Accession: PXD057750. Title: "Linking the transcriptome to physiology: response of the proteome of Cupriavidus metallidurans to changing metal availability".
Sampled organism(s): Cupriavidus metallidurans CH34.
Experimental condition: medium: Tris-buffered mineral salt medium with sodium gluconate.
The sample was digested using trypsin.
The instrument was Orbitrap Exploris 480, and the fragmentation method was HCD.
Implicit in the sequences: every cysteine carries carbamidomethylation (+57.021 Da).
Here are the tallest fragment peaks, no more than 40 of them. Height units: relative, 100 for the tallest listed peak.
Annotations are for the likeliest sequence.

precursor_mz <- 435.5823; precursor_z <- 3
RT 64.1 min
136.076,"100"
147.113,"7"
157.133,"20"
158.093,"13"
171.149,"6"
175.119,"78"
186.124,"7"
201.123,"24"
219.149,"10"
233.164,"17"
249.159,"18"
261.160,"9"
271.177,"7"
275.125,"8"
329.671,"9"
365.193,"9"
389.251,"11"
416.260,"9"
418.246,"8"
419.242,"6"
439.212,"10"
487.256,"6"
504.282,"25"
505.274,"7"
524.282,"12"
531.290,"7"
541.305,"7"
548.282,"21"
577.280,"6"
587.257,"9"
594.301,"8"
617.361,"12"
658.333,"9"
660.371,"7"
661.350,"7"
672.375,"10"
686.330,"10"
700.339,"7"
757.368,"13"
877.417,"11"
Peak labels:
  175.119 y1 +R
  389.251 y3 +IT
  504.282 y4 +D
  617.361 y5 +I
  418.246 y7 2+ +AF
  541.305 b5
  158.093 y1-NH3
  186.124 y3-H2O 2+
  487.256 y4-NH3
  524.282 b5-NH3
Peptide matches:
1. KNVQAFIDITR [almost certain]
PTMs: none
Chemical formula: C58H97N17O17
Mass error: +0.2 ppm
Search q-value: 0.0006
Protein's organism: Cupriavidus metallidurans
Observed mass: 1303.725 Da